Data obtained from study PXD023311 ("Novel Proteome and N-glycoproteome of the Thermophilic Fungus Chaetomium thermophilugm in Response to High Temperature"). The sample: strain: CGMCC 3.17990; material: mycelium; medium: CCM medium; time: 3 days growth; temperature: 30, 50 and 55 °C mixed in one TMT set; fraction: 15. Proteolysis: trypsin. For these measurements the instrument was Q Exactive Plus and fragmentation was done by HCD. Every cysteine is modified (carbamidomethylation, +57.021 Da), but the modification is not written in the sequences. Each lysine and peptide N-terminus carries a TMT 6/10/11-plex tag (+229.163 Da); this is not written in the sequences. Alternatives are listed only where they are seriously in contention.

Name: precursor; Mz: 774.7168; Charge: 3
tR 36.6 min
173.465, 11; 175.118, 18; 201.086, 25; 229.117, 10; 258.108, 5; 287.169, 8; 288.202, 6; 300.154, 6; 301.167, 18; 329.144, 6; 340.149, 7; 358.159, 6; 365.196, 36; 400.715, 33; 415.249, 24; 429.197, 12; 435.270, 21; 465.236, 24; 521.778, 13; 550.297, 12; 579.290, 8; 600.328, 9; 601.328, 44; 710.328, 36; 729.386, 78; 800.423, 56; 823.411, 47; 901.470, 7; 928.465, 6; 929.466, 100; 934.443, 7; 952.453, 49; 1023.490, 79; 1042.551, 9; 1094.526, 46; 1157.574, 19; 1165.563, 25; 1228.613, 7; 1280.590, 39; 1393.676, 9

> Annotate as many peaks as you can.
y1 +R (175.118), y2 +L (288.202), y3 +F (435.270), y4 +D (550.297), y5 +C (710.328), y6 +L (823.411), y7 +E (952.453), y8 +A (1023.490), y9 +A (1094.526), y10 +A (1165.563), y11 +D (1280.590), y12 +I (1393.676), b2 +NA (415.249), b3 +W (601.328), b4 +Q (729.386), b5 +A (800.423), b6 +E (929.466), b7 +I (1042.551), b8 +D (1157.574), b9 +A (1228.613), y7-H2O (934.443), a6 (901.470), int AE (201.086), int ID (229.117), int DAA (258.108), int IDA (300.154), int QAE (329.144), int EID-H2O (340.149), int EID (358.159), int AEID (429.197)

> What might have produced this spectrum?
{"NAWQAEIDAAAELCDFLR": "99%"}

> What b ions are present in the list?
b2, b3, b4, b5, b6, b7, b8 and b9.

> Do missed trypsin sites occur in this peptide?
Missed sites: 0.

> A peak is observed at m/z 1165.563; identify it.
The peak at m/z 1165.563 is assigned to y10, which represents the last 10 residues (AAAELCDFLR), charge 1+.